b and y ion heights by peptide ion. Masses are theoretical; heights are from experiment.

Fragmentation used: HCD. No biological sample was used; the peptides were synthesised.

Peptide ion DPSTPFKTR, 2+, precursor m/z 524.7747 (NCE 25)
175.1190 : 1 y(1)
213.0870 : 3 b(2)
276.1666 : 1 y(2)
276.1686 : 1 y(4)++
300.1190 : 3 b(3)
324.6950 : 3 y(5)++
375.2189 : 3 y(6)++
401.1667 : 2 b(4)
404.2616 : 1 y(3)
418.7349 : 6 y(7)++
467.2613 : 100 y(8)++
498.2195 : 1 b(5)
551.3300 : 1 y(4)
645.2878 : 1 b(6)
648.3828 : 26 y(5)
749.4304 : 4 y(6)
773.3828 : 1 b(7)
836.4625 : 6 y(7)
874.4305 : 1 b(8)

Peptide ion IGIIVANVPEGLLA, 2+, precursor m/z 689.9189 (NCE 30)
203.1390 : 100 y(2)
284.1969 : 28 b(3)
397.2809 : 10 b(4)
567.3865 : 10 b(6)
599.3399 : 40 y(6)
681.4294 : 25 b(7)
698.4083 : 9 y(7)
780.4978 : 66 b(8)
1063.6146 : 53 b(11)
1176.6987 : 12 b(12)

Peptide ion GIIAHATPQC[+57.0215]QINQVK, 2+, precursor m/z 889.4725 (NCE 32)
246.1812 : 2 y(2)
284.1969 : 4 b(3)
488.2827 : 3 y(4)
492.2929 : 3 b(5)
563.3300 : 3 b(6)
664.3777 : 6 b(7)
712.3592 : 2 y(12)++
889.4890 : 100 b(9)
1114.5674 : 9 y(9)
1215.6150 : 4 y(10)
1286.6521 : 5 y(11)

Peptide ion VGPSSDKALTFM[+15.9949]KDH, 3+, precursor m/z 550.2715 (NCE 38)
156.0768 : 100 y(1)
157.0972 : 30 b(2)
254.1499 : 1 b(3)
271.1037 : 32 y(2)
273.6207 : 2 y(4)++
341.1819 : 1 b(4)
347.1549 : 6 y(5)++
397.6787 : 5 y(6)++
399.1987 : 19 y(3)
454.2207 : 2 y(7)++
546.2341 : 17 y(4)
553.7868 : 7 y(9)++
611.3002 : 6 y(10)++
654.8163 : 9 y(11)++
671.3359 : 3 b(7)
693.3025 : 16 y(5)
698.3323 : 25 y(12)++
742.3730 : 3 b(8)
746.8586 : 6 y(13)++
747.3689 : 4 b(14)++
775.3694 : 10 y(14)++
794.3502 : 20 y(6)
855.4570 : 2 b(9)
907.4342 : 10 y(7)
978.4713 : 8 y(8)
1106.5663 : 2 y(9)
1221.5933 : 1 y(10)

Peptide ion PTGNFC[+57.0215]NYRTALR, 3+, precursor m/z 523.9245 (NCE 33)
175.1190 : 9 y(1)
199.1077 : 8 b(2)
447.2512 : 2 y(7)++
460.2878 : 2 y(4)
527.2665 : 6 y(8)++
600.8008 : 10 y(9)++
657.8222 : 8 y(10)++
686.3329 : 72 y(11)++
736.8568 : 100 y(12)++

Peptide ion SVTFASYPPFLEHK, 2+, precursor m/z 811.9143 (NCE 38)
147.1128 : 11 y(1)
187.1077 : 34 b(2)
284.1717 : 23 y(2)
288.1554 : 21 b(3)
413.2143 : 8 y(3)
434.2398 : 3 y(7)++
506.2609 : 2 b(5)
526.2984 : 9 y(4)
673.3668 : 5 y(5)
770.4196 : 23 y(6)
867.4723 : 100 y(7)
1030.5356 : 6 y(8)
1117.5676 : 9 y(9)
1188.6047 : 10 y(10)